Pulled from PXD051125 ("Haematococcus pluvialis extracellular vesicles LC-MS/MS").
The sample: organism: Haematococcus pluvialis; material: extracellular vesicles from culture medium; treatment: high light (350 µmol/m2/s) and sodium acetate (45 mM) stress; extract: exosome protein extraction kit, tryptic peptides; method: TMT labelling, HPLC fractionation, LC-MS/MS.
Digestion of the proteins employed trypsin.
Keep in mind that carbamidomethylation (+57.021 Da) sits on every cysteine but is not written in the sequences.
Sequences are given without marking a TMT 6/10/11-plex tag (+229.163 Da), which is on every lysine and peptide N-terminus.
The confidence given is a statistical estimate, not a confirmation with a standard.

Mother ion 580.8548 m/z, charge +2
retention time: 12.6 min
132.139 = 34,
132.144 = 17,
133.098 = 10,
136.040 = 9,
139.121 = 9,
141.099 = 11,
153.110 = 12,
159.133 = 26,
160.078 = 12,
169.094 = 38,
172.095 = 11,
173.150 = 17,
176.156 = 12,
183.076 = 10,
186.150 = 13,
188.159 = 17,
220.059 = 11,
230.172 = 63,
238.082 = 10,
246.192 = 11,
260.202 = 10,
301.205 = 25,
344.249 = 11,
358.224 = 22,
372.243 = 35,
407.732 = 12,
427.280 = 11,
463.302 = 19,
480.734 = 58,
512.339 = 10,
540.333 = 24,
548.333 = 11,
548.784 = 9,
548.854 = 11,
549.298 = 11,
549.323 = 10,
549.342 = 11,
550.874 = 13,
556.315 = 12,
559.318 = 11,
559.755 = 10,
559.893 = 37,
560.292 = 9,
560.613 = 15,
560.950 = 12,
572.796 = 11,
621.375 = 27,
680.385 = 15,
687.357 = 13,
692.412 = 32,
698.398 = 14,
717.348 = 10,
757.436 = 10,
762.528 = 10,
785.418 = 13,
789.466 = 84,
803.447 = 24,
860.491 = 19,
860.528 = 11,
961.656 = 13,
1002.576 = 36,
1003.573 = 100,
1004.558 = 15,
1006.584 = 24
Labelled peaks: y_2 +SK = 463.302; y_4 +SA = 621.375; y_5 +A = 692.412; y_6 +P = 789.466; y_7 +A = 860.491; b_1 +A = 301.205; b_2 +A = 372.243; b_4 +PA = 540.333; b_6 +SA = 698.398; b_6-18 = 680.385; a_2 = 344.249; a_4 = 512.339
Best candidate: AAPASASK
Match confidence: fairly confident
Theoretical neutral mass: 1159.6967 Da
Intensity explained: 25%
Cleavages seen: 5 of 7
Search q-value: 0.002
Residues whose order the peaks leave open: S5-A6, S7-K8